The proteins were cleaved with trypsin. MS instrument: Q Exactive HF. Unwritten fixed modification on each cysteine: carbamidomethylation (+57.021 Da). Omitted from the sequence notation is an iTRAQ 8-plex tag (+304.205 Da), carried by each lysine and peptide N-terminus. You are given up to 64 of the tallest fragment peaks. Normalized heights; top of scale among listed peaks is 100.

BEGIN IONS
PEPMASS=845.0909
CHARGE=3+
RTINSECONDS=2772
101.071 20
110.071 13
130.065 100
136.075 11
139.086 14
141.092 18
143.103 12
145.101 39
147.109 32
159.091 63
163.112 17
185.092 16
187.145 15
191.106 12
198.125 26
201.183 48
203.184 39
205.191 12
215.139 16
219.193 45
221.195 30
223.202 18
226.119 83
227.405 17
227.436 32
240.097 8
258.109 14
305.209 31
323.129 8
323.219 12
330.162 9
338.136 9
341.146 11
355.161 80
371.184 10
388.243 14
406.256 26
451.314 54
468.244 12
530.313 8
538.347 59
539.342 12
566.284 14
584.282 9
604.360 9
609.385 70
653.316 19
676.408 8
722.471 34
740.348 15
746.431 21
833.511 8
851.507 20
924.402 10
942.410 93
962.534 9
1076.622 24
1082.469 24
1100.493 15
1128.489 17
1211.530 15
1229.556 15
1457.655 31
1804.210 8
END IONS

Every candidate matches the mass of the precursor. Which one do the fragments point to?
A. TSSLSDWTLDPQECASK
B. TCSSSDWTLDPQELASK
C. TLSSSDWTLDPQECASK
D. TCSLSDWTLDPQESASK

(B)
Ion matches (b and y): 4 for A, 14 for B, 4 for C and 6 for D.

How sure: confident, 99%
Assigned peaks: b6 at 942.41, internal PQE at 355.16, y3 at 609.39, W immonium at 159.09, y2 at 538.35, y1 at 451.31, y4 at 722.47, tag ion at 305.21, b10 at 1457.66, b1 at 406.26, y7 at 1076.62, y5 at 851.51, Q immonium at 101.07, b3 at 653.32, b7 at 1128.49, a7 at 1100.49, b4 at 740.35, b8-H2O at 1211.53, b8 at 1229.56, b2 at 566.28, internal PQEL at 468.24, internal DPQ at 341.15, b6-H2O at 924.40, internal TLD at 330.16, y6-NH3 at 962.53, y5-H2O at 833.51, y7-NH3^2 at 530.31